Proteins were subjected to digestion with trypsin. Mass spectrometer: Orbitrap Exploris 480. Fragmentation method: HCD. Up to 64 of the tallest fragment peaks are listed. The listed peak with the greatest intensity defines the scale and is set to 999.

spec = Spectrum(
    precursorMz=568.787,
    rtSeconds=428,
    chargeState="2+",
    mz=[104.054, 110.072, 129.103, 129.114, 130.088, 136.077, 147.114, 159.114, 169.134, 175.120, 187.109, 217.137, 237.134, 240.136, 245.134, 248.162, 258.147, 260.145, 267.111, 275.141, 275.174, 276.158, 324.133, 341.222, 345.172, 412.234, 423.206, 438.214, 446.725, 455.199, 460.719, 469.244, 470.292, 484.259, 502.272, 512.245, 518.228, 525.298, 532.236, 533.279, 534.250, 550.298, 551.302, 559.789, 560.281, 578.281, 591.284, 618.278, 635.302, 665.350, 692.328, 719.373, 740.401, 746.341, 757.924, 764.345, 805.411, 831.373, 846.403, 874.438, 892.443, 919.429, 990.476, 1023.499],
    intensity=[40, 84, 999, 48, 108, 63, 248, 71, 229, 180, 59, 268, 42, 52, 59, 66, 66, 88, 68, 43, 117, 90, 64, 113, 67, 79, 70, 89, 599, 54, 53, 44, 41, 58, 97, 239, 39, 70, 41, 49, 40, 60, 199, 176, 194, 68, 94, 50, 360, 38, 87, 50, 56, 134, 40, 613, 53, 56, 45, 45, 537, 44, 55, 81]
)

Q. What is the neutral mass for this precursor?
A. The neutral mass is 1135.559 Da, from (m/z − 1.00728) × 2.

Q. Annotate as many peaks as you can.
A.
  147.114 y1 +K
  275.174 y3 +GA
  578.281 y6 +TSD
  635.302 y7 +G
  764.345 y8 +E
  892.443 y9 +K
  446.725 y9++
  512.245 y10++ +M
  245.134 b2 +LM
  502.272 b4 +KE
  919.429 b9
  129.103 y1-H2O
  130.088 y1-NH3
  258.147 y3-NH3
  618.278 y7-NH3
  746.341 y8-H2O
  874.438 y9-H2O
  438.214 y9-NH3++
  484.259 b4-H2O
  217.137 a2
  260.145 int(MK)
  104.054 imm M

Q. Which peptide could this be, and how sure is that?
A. LMKEGTSDGAK (high)

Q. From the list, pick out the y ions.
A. y1, y3, y6, y7, y8, y9 and y10.

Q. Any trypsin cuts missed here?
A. Total missed: 1 (after K3).